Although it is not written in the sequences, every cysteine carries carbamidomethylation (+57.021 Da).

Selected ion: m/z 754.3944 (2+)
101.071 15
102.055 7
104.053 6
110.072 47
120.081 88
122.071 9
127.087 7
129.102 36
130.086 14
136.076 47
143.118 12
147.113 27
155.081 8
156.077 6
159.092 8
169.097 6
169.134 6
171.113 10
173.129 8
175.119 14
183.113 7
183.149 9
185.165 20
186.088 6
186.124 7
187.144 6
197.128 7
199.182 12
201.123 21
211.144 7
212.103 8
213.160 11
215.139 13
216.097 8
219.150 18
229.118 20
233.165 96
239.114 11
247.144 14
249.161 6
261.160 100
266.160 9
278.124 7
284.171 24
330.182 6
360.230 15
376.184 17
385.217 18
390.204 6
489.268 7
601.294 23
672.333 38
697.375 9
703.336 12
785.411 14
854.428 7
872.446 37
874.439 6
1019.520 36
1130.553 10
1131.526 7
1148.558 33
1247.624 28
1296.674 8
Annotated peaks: y1 (147.11), y2 (284.17), y3 (385.22), y5 (601.29), y6 (672.33), y7 (785.41), y8 (872.45), y9 (1019.52), y10 (1148.56), y11 (1247.62), b2 (261.16), b3 (360.23), b4 (489.27), y1-H2O (129.10), y1-NH3 (130.09), y2-H2O (266.16), y8-H2O (854.43), y10-H2O (1130.55), y10-NH3 (1131.53), a2 (233.17), internal-SI-CO (173.13), internal-SI-H2O (183.11), internal-SI (201.12), internal-FV-CO (219.15), internal-VE (229.12), internal-TH (239.11), internal-FV (247.14), internal-FVE (376.18), immonium E (102.06), immonium H (110.07), immonium F (120.08)
Best match: IFVEFSIASETHK
Probability correct: 99%
Mods: none | Monoisotopic mass: 1506.7718 Da | Error: +1.6 ppm | Share of listed intensity explained: 72% | Bonds covered: 10 of 12 | Precursor neutral mass: 1506.774 Da

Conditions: The biological material was derived from Homo sapiens. The protease here was trypsin. Recorded with HCD fragmentation (instrument: Q Exactive Plus).